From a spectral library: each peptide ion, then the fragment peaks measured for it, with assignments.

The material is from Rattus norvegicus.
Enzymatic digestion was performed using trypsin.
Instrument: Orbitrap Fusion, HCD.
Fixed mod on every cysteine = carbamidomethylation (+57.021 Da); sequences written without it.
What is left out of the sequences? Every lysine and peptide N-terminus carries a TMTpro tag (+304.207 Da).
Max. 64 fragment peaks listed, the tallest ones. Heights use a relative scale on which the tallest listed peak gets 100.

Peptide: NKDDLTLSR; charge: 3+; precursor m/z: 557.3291
158.092 16 y(1)-NH3
173.499 8
175.119 58 y(1)
230.170 32
232.177 5
233.180 10
245.124 16 y(2)-NH3
262.151 11 y(2)
305.215 10 tag ion
323.225 9
358.209 8 y(3)-NH3
375.235 8 y(3)
387.229 6
388.288 4
419.258 8 b(1)
451.320 11
476.283 12 y(4)
483.797 14 b(3)++
541.311 48 b(4)++
571.356 6 y(5)-H2O
589.367 100 y(5)
597.853 15 b(5)++
626.364 11 y(8)++
634.379 5
639.371 11 b(6)-H2O++
648.376 14 b(6)++
676.431 6
683.388 5
686.383 5 y(6)-H2O
704.394 52 y(6)
719.403 4
720.910 11
746.412 5
746.912 6
748.420 7
748.919 7
749.421 13
754.922 20
755.422 44
757.430 39
757.930 66
758.431 70
819.421 7 y(7)
926.495 8
1267.669 4
1285.692 7
1330.676 4
1331.681 5
1332.677 6
1339.708 7
1341.714 9
1342.712 12
1347.703 12
1349.699 23
1351.702 13
1353.721 10
1355.722 17
1357.730 24
1359.735 44
1361.736 39
1378.697 5
1385.725 5
1387.727 8
1389.735 6
Assignment confidence: almost certain

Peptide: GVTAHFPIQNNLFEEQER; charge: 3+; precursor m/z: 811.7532
120.081 11 imm F
173.501 9
175.119 13 y(1)
183.149 19 PI-CO internal
211.144 6 PI internal
217.133 3 FP-CO internal
230.170 5
245.128 3 FP internal
257.140 5 HF-CO internal
285.135 3 HF internal
304.161 3 y(2)
305.214 7 tag ion
308.193 4
339.203 7 PIQ internal
340.125 4
362.236 6 b(1)
363.733 3
371.730 24
385.226 2
385.728 50 b(5)++
388.288 2
432.220 7 y(3)
433.309 4 a(2)
445.264 7
451.320 10
453.209 3
459.262 14 b(6)++
461.304 12 b(2)
507.788 3 b(7)++
518.326 2
522.268 2
544.341 6 b(3)-H2O
548.337 3
548.373 3
550.262 3
561.263 10 y(4)
562.352 29 b(3)
579.378 4
589.362 4
605.394 10 a(4)
615.379 12 b(4)-H2O
632.386 3
633.389 100 b(4)
637.399 2
663.399 3
670.825 2
690.305 7 y(5)
693.389 4
742.453 14 a(5)
770.448 24 b(5)
837.373 14 y(6)
889.521 6 a(6)
917.515 6 b(6)
950.457 7 y(7)
1064.500 7 y(8)
1161.516 3 y(9)-NH3
1178.543 10 y(9)
1289.578 6 y(10)-NH3
1306.603 10 y(10)
1307.604 11 y(10) isotope
1419.686 4 y(11)
1499.716 3 y(12)-NH3
1500.716 3 y(12)-NH3 isotope
1516.739 22 y(12)
Assignment confidence: almost certain

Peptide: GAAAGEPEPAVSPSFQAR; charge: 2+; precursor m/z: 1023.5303
158.092 7 y(1)-NH3
173.499 55
175.119 32 y(1)
227.103 11 EP internal
230.170 31
232.177 9
233.180 14
246.156 7 y(2)
268.166 9 PAV internal
305.215 24 tag ion
362.236 53 b(1)
395.193 7 PEPA internal
405.278 22 a(2)
420.241 5
433.273 58 b(2)
451.320 5
460.219 6 PSFQ internal
476.316 11 a(3)
504.310 74 b(3)
521.283 7 y(4)
547.252 6
547.352 11 a(4)
575.347 47 b(4)
613.346 7
613.848 10
632.369 29 b(5)
688.341 11 y(6)-NH3
705.367 24 y(6)
733.416 27 a(6)
761.411 89 b(6)
775.373 7 y(7)-NH3
776.376 8
792.399 27 y(7)
820.428 16
858.461 7 b(7)
891.472 7 y(8)
891.795 5
959.512 7 a(8)
987.506 25 b(8)
1015.026 12 parent-NH3++
1042.535 7 y(10)-NH3
1059.557 66 y(10)
1060.561 82 y(10) isotope
1155.590 6 b(10)
1156.599 6 b(10) isotope
1225.687 14
1254.663 10 b(11)
1269.633 7
1285.652 63 y(12)
1286.655 100
1415.695 10
1471.714 11 y(14)
1472.719 24
1542.755 6 y(15)
1543.757 22
1613.788 6 y(16)
1614.793 14
1685.829 7
1742.847 7
1817.893 10
1872.917 8
1885.927 13
1886.922 27
1889.933 33
Assignment confidence: almost certain

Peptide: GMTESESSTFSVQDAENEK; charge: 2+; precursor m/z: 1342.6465
138.055 16
173.500 100
204.087 7
218.759 5
230.170 41
233.180 17
254.732 7
287.938 6
305.214 43 tag ion
362.236 41 b(1)
386.065 5
388.288 17
420.461 6
451.320 83 y(1)
465.281 12 a(2)
486.845 6
489.335 7
493.276 30 b(2)
566.328 6 a(3)
580.362 31 y(2)
594.323 18 b(3)
609.151 6
613.453 7
623.368 6
637.846 6
694.405 45 y(3)
695.372 13 a(4)
700.190 6
723.367 34 b(4)
732.169 6
810.399 16 b(5)
823.447 15 y(4)
848.478 12
867.823 6
894.484 33 y(5)
911.445 14 a(6)
921.427 8 b(6)-H2O
938.071 6
939.440 22 b(6)
1009.512 13 y(6)
1026.471 8 b(7)
1035.876 6
1069.575 8
1095.499 11 b(8)-H2O
1113.507 6 b(8)
1114.504 8 b(8) isotope
1120.547 9 y(7)-NH3
1126.332 6
1137.570 15 y(7)
1186.567 7
1196.543 9 b(9)-H2O
1218.970 6
1250.015 6
1291.748 6
1323.671 7 y(9)
1325.619 6
1334.139 15 parent-NH3++
1344.615 10
1471.737 7
1512.593 6
1600.820 6
1657.484 8
1659.066 7
1760.452 6
Assignment confidence: almost certain

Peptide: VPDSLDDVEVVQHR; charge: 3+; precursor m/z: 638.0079
158.092 2 y(1)-NH3
173.128 5 SL-CO internal
173.499 3
175.119 20 y(1)
187.108 6 DV-CO internal
201.123 8 SL internal
203.066 2 DS internal
213.087 5 PD internal
215.103 2 DV internal
229.118 8 LD internal
230.170 3
231.061 2 DD internal
249.098 3
252.146 5
266.125 2 QH internal
270.156 2 y(4)++
282.108 5 PDS-H2O internal
295.151 7 y(2)-NH3
300.119 6 PDS internal
304.230 2
305.215 8 tag ion
312.178 10 y(2)
316.151 3 DSL internal
319.690 2 y(5)++
330.130 2 DDV internal
343.196 2
344.145 6 LDD internal
352.201 2
367.197 3
375.206 3 y(6)-H2O++
376.288 18 a(1)
385.740 2
399.738 2
403.280 4
404.283 100 b(1)
405.200 3
406.184 3
422.226 2 y(3)-H2O
423.210 4 y(3)-NH3
431.177 2 DSLD internal
440.237 14 y(3)
451.320 3
459.172 2 DDVE internal
510.220 3
522.278 3 y(4)-NH3
528.230 7 PDSLD internal
539.305 25 y(4)
616.363 29 b(3)
621.347 2 y(5)-NH3
625.246 2
643.257 8 PDSLDD internal
675.399 2 a(4)
685.384 15 b(4)-H2O
702.392 2
703.395 37 b(4)
749.406 5 y(6)-H2O
750.390 2 y(6)-NH3
767.416 37 y(6)
816.479 3 b(5)
866.484 10 y(7)
931.506 3 b(6)
981.511 10 y(8)
1046.532 15 b(7)
1096.538 14 y(9)
Assignment confidence: almost certain